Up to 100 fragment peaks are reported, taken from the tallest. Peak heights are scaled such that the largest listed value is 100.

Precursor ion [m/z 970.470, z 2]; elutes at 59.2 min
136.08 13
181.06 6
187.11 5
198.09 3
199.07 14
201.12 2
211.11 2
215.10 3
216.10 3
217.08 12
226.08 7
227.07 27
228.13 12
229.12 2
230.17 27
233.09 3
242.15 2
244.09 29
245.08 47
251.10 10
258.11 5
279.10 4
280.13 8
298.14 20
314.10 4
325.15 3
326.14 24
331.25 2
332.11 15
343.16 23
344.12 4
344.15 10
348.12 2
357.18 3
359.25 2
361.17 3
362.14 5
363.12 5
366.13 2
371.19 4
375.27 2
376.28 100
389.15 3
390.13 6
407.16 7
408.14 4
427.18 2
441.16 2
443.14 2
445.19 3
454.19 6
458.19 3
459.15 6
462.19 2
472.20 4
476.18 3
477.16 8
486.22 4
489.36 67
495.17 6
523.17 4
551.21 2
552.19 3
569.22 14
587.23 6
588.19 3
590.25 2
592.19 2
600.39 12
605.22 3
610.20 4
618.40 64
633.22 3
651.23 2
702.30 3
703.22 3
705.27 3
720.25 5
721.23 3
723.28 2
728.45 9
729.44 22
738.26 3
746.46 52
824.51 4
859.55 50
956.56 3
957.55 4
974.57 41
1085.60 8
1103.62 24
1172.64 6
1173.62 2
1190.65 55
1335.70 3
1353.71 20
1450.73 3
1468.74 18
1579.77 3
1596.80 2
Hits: {"EDVQDYSEDLQEIK[TMT6plex]": 0.99}
PTMs: a TMT 6/10/11-plex tag on K14 | Calculated monoisotopic mass: 1938.9261 Da | Share of listed intensity explained: 84% | Bonds covered: 12 of 13 | Observed mass: 1938.925 Da | Residues the ladder does not order: E1-D2
Peak annotations: 376.28 y1 | 489.36 y2 | 618.40 y3 | 1190.65 y8 | 746.46 y4 | 859.55 y5 | 245.08 b2 | 974.57 y6 | 244.09 internal-QD | 227.07 b2-H2O | 230.17 whole tag | 326.14 b3-H2O | 1103.62 y7 | 343.16 internal-DVQ | 729.44 y4-NH3 | 1353.71 y9 | 1468.74 y10 | 332.11 internal-SED | 569.22 b5-H2O | 136.08 imm Y | 217.08 a2 | 228.13 internal-VQ | 600.39 y3-H2O | 344.15 b3 | 251.10 internal-YS | 728.45 y4-H2O | 1085.60 y7-H2O | 407.16 internal-QDY | 495.17 internal-DYSE | 454.19 b4-H2O | 1172.64 y8-H2O | 587.23 b5 | 187.11 internal-DV-CO | 258.11 internal-QE | 279.10 internal-DY | 472.20 b4 | 957.55 y6-NH3 | 314.10 internal-SED-H2O | 486.22 internal-EDLQ | 371.19 internal-LQE | 458.19 internal-DVQD | 215.10 internal-DV | 1450.73 y10-H2O | 357.18 internal-DLQ | 233.09 internal-YS-H2O | 1335.70 y9-H2O | 956.56 y6-H2O | 445.19 internal-SEDL | 1579.77 y11-NH3 | 216.10 internal-QD-CO | 348.12 internal-DYS-H2O | 242.15 internal-LQ | 1173.62 y8-NH3 | 359.25 y1-NH3 | 366.13 internal-DYS | 201.12 internal-DL-CO | 229.12 internal-DL | 1596.80 y11

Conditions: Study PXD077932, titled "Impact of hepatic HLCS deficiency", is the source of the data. The biological material was derived from Mus musculus. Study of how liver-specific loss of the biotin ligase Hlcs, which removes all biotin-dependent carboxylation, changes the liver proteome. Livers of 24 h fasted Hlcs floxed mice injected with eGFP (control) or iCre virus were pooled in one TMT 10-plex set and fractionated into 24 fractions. Sample conditions: run type: fraction series; material: liver; genotype: Hlcs floxed; time: 24 h fasted; tmt mix: eGFP-injected control and iCre-injected Hlcs liver knockout; fraction: 17. Proteins were digested with trypsin. MS instrument: Orbitrap Fusion Lumos | fragmentation: HCD.